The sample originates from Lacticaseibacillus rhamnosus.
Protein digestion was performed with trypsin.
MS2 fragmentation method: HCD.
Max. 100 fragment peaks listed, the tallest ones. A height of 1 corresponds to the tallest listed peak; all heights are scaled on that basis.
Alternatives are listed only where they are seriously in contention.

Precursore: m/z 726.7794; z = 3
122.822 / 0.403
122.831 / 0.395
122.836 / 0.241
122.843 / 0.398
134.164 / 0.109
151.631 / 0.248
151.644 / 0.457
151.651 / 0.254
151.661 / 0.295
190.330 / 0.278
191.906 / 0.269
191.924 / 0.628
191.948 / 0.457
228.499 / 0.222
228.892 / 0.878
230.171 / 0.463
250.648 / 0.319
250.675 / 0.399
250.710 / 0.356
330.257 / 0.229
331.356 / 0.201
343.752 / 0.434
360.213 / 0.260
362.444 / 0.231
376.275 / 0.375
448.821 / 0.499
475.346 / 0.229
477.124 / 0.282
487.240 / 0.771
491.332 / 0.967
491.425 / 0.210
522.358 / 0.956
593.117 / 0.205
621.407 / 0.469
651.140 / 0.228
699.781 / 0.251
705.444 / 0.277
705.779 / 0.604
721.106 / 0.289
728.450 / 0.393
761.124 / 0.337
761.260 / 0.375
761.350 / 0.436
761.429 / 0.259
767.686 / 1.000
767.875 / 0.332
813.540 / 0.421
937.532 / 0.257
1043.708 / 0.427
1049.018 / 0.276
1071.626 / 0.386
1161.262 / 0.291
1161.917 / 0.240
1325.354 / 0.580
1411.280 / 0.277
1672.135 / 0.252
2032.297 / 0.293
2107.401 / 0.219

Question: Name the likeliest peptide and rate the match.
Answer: [TMT6plex]-K[TMT6plex]VPIFPTVDTM[Oxidation]VK[TMT6plex]
Match probability: 99%

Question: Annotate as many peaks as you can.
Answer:
376.275  y1
475.346  y2
937.532  y6
343.752  b2(2+)
448.821  b4(2+)
1043.708  b5
522.358  b5(2+)
621.407  b7(2+)
728.450  b9(2+)
1071.626  y8-CH4SO
705.444  p-CH4SO(3+)
721.106  p-NH3(3+)
230.171  intact tag
705.779  p-CH4SO(3+) iso1

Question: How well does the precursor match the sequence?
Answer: Calc. m/z 726.7774, error +2.8 ppm.